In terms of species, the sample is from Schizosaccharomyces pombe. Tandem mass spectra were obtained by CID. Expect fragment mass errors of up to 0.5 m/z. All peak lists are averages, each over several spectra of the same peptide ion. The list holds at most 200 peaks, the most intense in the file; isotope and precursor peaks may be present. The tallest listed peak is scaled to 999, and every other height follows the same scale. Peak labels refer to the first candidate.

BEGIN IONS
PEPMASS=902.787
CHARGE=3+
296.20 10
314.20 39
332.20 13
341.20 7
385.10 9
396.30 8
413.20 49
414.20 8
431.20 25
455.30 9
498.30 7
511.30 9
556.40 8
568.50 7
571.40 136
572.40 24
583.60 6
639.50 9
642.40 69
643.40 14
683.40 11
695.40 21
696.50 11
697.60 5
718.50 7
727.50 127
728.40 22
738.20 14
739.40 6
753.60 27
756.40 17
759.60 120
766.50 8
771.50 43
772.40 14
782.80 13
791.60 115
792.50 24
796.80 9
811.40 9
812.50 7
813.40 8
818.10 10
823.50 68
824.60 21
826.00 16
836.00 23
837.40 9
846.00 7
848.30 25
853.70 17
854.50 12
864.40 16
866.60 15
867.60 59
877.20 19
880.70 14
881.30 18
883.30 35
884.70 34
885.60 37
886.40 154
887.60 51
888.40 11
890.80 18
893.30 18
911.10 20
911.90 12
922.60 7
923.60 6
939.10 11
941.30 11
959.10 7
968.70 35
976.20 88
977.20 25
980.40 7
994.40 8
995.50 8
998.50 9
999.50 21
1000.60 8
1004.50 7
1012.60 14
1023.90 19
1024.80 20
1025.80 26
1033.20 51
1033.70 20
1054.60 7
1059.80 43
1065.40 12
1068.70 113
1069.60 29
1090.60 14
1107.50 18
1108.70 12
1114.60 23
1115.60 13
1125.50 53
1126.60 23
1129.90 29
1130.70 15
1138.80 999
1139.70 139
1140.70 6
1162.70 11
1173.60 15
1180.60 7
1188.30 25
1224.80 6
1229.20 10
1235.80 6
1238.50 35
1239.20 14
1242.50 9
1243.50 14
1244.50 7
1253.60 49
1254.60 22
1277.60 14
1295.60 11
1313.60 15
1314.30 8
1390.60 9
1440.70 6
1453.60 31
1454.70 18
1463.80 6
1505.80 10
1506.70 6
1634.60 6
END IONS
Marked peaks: 571.40 is y5; 642.40 is y6 +A; 771.50 is y7 +E; 886.40 is y8 +D; 999.50 is y9 +I; 1114.60 is y10 +D; 1453.60 is y13 +PLE; 727.50 is y13^2+; 791.60 is y14^2+ +K; 976.20 is y18^2+; 1025.80 is y19^2+ +V; 1138.80 is y21^2+ +PE; 759.60 is y21^3+; 1188.30 is y22^2+ +V; 431.20 is b4; 1125.50 is b11; 1253.60 is b12 +K; 911.10 is b17^2+; 968.70 is b18^2+ +D; 1033.20 is b19^2+ +E; 1068.70 is b20^2+ +A; 314.20 is b3-H2O; 413.20 is b4-H2O; 414.20 is b4-H2O isotope; 572.40 is y5 isotope; 643.40 is y6 isotope; 772.40 is y7 isotope; 887.60 is y8 isotope; 1000.60 is y9 isotope; 1115.60 is y10 isotope; 1126.60 is b11 isotope; 1254.60 is b12 isotope; 1454.70 is y13 isotope
Top hit: DDTVPEVGQALKPLEDIDEAPIEGR - very high
Molecular formula: C116H188N30O44; Intensity explained: 62%; Backbone bonds with an ion: 12 of 24; Protein: DNA-directed RNA polymerase I subunit rpa1 (rpa1, P15398); Protein positions: 1352-1376